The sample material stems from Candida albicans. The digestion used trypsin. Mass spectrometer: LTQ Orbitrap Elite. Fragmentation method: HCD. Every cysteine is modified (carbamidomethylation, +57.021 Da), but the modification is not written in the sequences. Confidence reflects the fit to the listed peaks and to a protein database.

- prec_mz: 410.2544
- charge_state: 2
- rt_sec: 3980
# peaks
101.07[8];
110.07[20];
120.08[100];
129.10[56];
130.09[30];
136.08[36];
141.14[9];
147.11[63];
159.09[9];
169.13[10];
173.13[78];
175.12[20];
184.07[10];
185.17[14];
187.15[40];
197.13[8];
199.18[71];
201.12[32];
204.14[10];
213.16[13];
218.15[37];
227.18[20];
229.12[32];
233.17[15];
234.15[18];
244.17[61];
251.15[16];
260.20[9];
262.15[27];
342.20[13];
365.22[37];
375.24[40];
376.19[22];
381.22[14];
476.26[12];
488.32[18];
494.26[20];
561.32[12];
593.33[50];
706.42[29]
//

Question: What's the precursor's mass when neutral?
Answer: A neutral mass of 818.494 Da follows from (m/z − 1.00728) × 2.

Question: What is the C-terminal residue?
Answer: Lysine (K)

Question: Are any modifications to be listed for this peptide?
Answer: No reportable modification.

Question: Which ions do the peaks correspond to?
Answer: 147.11 (y1 +K); 218.15 (y2 +A); 365.22 (y3 +F); 494.26 (y4 +E); 593.33 (y5 +V); 706.42 (y6 +L); 227.18 (b2 +IL); 129.10 (y1-H2O); 130.09 (y1-NH3); 201.12 (y2-NH3); 476.26 (y4-H2O); 199.18 (a2); 185.17 (int LV-CO); 213.16 (int LV); 229.12 (int VE); 342.20 (int LVE); 376.19 (int VEF); 120.08 (Imm-F)

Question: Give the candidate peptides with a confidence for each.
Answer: ILVEFAK, probability 99%

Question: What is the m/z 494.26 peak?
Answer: The m/z 494.26 peak is y4, meaning the last 4 residues (EFAK), charge 1+.

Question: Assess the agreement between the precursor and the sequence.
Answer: m/z calculated: 410.2524. Resulting error: +4.9 ppm.

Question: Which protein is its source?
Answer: XPG-I domain-containing protein (CAALFM_C403290WA, A0A1D8PLT5), residues 612 to 618.